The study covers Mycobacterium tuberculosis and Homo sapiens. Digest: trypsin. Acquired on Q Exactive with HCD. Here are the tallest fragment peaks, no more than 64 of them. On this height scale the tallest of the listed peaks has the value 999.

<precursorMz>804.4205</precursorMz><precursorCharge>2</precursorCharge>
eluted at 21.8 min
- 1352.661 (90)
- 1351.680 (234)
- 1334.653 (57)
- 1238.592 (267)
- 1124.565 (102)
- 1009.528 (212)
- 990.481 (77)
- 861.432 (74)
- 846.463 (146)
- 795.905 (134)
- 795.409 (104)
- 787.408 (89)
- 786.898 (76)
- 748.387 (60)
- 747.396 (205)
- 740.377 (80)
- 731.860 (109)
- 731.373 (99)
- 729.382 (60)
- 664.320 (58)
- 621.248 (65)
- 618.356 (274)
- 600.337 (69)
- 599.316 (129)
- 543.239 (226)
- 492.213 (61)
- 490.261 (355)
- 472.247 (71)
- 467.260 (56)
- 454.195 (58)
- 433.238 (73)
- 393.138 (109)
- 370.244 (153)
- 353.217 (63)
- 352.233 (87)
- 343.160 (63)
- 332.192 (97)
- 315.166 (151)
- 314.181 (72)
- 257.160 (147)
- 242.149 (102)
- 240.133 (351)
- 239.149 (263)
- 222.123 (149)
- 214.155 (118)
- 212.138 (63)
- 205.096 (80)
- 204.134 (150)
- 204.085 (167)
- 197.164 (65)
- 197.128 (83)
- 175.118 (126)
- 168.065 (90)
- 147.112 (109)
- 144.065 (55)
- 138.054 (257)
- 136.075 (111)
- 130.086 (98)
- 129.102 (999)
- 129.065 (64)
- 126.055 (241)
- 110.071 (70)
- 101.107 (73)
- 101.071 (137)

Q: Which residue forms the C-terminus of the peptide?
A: The residue is lysine (K).

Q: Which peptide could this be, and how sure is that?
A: KQINDYVEKGTQGK, probability 0.99

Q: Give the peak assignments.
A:
147.112 → y1
204.134 → y2
332.192 → y3
433.238 → y4
490.261 → y5
618.356 → y6
747.396 → y7
846.463 → y8
1009.528 → y9
1124.565 → y10
1238.592 → y11
1351.680 → y12
740.377 → y13^2
257.160 → b2
370.244 → b3
599.316 → b5
861.432 → b7
990.481 → b8
731.373 → b13^2
129.102 → y1-H2O
130.086 → y1-NH3
314.181 → y3-H2O
315.166 → y3-NH3
472.247 → y5-H2O
600.337 → y6-H2O
729.382 → y7-H2O
1334.653 → y12-NH3
731.860 → y13-NH3^2
239.149 → b2-H2O
240.133 → b2-NH3
352.233 → b3-H2O
353.217 → b3-NH3
467.260 → b4-NH3
101.107 → a1
795.409 → prec-H2O^2
795.905 → prec-NH3^2
214.155 → internal QI-CO
242.149 → internal QI
343.160 → internal IND
393.138 → internal NDY
101.071 → imm. Q
136.075 → imm. Y

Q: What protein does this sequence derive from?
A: Alpha-1-antitrypsin (SERPINA1, P01009, Homo sapiens), residues 179 to 192.

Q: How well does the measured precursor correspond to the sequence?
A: The theoretical value, m/z 804.4230, yields a relative error of -3.1 ppm.

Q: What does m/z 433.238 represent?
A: m/z 433.238 is due to y4, that is, the last 4 residues (TQGK), charge 1+.

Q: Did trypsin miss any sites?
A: Missed after K1 and K9; count 2.